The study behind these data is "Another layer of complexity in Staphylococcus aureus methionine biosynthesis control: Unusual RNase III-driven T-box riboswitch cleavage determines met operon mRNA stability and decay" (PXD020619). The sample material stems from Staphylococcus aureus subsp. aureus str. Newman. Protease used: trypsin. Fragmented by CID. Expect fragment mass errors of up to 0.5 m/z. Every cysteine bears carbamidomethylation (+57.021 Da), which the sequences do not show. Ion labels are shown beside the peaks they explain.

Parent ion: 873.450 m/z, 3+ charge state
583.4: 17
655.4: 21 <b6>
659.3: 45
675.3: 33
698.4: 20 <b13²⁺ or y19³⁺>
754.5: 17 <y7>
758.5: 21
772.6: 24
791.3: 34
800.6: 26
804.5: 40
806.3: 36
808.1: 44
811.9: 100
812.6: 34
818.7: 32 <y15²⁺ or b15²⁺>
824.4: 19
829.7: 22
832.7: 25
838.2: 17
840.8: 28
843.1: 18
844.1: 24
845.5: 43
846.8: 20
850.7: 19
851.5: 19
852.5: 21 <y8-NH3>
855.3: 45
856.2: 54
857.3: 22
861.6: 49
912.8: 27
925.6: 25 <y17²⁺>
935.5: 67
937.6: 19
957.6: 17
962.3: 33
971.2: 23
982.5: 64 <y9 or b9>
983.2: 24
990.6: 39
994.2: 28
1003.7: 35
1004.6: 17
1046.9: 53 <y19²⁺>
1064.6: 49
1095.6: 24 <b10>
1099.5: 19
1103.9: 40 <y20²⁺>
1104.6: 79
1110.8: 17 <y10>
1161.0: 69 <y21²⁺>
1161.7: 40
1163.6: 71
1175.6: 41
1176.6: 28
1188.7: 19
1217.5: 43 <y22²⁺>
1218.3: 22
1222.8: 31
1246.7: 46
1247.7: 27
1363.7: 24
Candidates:
1) AILNNENNVLNVSIQLDGQYGGHK(+8) [90%]
Molecular formula: C106[13C]6H180N32[15N]2O38
Theoretical neutral mass: 2617.3340 Da
Explained intensity: 21%
Backbone bonds with an ion: 9 of 23
Protein match: L-lactate dehydrogenase 2 (ldh2, A6QK89)
Residues: 245-268
Order taken from the database: A1-I2, N8-L10, N11-I14, Q15-D17, G18-K24